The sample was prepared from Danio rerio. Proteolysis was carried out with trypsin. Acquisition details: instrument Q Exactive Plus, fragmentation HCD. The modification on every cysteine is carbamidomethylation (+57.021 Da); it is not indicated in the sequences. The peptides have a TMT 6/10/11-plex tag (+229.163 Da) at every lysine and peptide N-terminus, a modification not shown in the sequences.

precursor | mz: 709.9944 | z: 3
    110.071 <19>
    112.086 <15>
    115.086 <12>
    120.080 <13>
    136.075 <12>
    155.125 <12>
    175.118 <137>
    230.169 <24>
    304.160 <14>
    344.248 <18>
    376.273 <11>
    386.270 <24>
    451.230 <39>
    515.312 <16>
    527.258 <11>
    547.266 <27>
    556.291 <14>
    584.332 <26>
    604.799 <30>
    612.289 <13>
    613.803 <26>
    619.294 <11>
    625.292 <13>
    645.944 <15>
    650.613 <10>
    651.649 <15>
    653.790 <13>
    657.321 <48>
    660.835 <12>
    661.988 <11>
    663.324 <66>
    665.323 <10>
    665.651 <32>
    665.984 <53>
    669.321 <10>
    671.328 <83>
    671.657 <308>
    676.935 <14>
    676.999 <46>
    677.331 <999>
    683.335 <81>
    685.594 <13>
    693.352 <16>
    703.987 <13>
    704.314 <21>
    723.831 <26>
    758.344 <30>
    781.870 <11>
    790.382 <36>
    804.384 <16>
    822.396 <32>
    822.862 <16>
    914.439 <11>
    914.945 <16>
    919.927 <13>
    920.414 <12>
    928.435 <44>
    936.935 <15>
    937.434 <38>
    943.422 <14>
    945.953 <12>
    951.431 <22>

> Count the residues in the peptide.
Length: 14 residues.

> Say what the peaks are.
110.071 [Imm-H], 112.086 [Imm-R-NH3], 120.080 [Imm-F], 175.118 [y1], 230.169 [intact tag], 304.160 [y2], 386.270 [b1], 451.230 [y3], 515.312 [b2], 547.266 [y8 2+], 584.332 [b3-H3PO4], 604.799 [b8-H3PO4 2+], 653.790 [b8 2+], 669.321 [b9-H3PO4 2+], 677.331 [p-H3PO4 3+], 693.352 [y5], 703.987 [p-H2O 3+], 704.314 [p-NH3 3+], 723.831 [y11 2+], 758.344 [y12-H3PO4 2+], 790.382 [b11-H3PO4 2+], 804.384 [y6-H2O], 822.396 [y6], 822.862 [y13-H3PO4 2+], 928.435 [b13-H3PO4 2+]

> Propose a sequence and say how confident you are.
#1 RES(ph)HSERDELEFER 90%
#2 RESHS(ph)ERDELEFER 10%

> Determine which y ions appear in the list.
y1, y2, y3, y5, y6, y8 and y11.

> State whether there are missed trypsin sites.
2, after R1 and R7.

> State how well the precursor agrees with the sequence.
That is an error of +1.3 ppm, since the calculated m/z is 709.9934.

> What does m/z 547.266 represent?
m/z 547.266 represents y8 2+, namely the last 8 residues (RDELEFER), charge 2+.